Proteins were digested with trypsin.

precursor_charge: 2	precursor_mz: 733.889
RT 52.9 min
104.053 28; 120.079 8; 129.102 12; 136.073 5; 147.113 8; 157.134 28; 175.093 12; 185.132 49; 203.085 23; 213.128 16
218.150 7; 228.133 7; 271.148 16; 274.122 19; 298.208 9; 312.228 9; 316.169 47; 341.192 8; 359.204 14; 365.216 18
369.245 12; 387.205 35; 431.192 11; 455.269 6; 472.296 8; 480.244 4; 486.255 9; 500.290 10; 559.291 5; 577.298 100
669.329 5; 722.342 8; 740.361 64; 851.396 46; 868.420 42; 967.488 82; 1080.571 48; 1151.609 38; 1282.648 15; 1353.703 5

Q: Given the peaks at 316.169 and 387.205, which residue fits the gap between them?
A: A residue mass of 71.037, that of alanine (A), matches the observed gap of 71.036.

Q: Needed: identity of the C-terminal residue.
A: K, lysine.

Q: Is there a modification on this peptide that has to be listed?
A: Modifications to report: none.

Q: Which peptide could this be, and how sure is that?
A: LAMALVQYPDFAK (0.99)

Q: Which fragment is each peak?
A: 577.298 (y5+), 967.488 (y8+), 740.361 (y6+), 1080.571 (y9+), 316.169 (b3+), 851.396 (y7-NH3+), 868.420 (y7+), 1151.609 (y10+), 387.205 (b4+), 104.053 (immonium M), 157.134 (a2+), 203.085 (int(AM)), 274.122 (int(AMA)), 365.216 (y3+), 1282.648 (y11+), 129.102 (y1-H2O+), 431.192 (int(PDFA)), 500.290 (b5+), 472.296 (a5+), 147.113 (y1+), 120.079 (immonium F), 218.150 (y2+), 228.133 (int(VQ)), 136.073 (immonium Y), 559.291 (y5-H2O+), 480.244 (y4+)

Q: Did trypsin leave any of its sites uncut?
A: None present.